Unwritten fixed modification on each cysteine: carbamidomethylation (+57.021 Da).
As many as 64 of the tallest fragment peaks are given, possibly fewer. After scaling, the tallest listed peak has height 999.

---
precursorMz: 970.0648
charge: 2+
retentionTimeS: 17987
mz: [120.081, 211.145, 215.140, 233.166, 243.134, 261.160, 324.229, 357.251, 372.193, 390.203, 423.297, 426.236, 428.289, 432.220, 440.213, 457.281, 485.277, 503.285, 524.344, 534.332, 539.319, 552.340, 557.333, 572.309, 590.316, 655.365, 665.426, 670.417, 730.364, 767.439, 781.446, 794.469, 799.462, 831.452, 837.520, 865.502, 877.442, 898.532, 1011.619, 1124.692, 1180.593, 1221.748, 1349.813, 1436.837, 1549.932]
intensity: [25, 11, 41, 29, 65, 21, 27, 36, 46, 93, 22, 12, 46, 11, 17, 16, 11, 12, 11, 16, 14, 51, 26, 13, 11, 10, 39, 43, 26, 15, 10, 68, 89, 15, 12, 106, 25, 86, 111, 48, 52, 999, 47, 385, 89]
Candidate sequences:
1. EIFISQPILVELEAPIK, near certain, 99%
Modifications: none
Backbone bonds with an ion: 13 of 16
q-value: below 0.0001
Species: Toxoplasma gondii
Neutral mass: 1938.115 Da
Order not fixed by the main ion series: E1-I2, P15-K17
Peak labels: 120.081 = Imm-F; 211.145 = internal PI; 215.140 = a2; 233.166 = internal IF-28; 243.134 = b2; 261.160 = internal IF; 324.229 = internal PIL; 357.251 = y3; 372.193 = b3-18; 390.203 = b3; 423.297 = internal PILV; 426.236 = internal ISQP; 428.289 = y4; 485.277 = b4-18; 503.285 = b4; 539.319 = y5-18; 552.340 = internal PILVE; 557.333 = y5; 572.309 = b5-18; 590.316 = b5; 665.426 = internal PILVEL; 670.417 = y6; 781.446 = y7-18; 799.462 = y7; 898.532 = y8; 1011.619 = y9; 1124.692 = y10; 1221.748 = y11; 1349.813 = y12; 1436.837 = y13; 1549.932 = y14

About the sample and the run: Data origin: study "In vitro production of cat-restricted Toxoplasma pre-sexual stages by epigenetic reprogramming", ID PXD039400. Organisms in this study: Homo sapiens and Toxoplasma gondii RH. Enzyme: trypsin. The data come from Q Exactive HF.